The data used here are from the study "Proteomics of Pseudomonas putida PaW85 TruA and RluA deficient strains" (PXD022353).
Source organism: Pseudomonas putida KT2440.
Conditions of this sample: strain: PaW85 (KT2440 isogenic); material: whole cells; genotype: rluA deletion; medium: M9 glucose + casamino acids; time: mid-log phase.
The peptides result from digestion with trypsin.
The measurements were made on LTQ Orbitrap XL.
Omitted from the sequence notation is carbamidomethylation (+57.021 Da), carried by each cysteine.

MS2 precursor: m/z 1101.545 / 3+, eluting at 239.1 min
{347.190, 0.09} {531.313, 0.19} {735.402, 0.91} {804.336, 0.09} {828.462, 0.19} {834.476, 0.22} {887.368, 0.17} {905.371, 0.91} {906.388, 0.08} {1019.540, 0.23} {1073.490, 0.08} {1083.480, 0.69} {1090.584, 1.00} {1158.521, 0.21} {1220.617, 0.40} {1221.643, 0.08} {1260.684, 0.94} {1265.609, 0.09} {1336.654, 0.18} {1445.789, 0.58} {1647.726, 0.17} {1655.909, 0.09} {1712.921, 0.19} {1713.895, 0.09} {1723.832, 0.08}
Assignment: GHPEYGYTPGVETTTGPLGQGIANAVGFALAEK 90%
PTMs: none | Backbone bonds with an ion: 13 of 32 | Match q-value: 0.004 | Source protein: Transketolase (tktA, Q88D62) | Protein's organism: Pseudomonas putida | Measured neutral mass: 3301.613 Da | Specificity: one end was not made by the enzyme | Order not fixed by the main ion series: G1-Y7, P9-V11, E12-T15, P17-L18, G19-Q20, G21-I22, N24-A25, G27-F28, A29-L30, A31-K33
Ions assigned: y11 at 1090.584 | y13 at 1260.684 | y7 at 735.402 | b8 at 905.371 | y15 at 1445.789 | y10 at 1019.540 | y8 at 834.476 | b11 at 1158.521 | y18 at 1712.921 | y5 at 531.313 | y17 2+ at 828.462 | b16 at 1647.726 | b8-H2O at 887.368 | y3 at 347.190 | y17 at 1655.909 | b7 at 804.336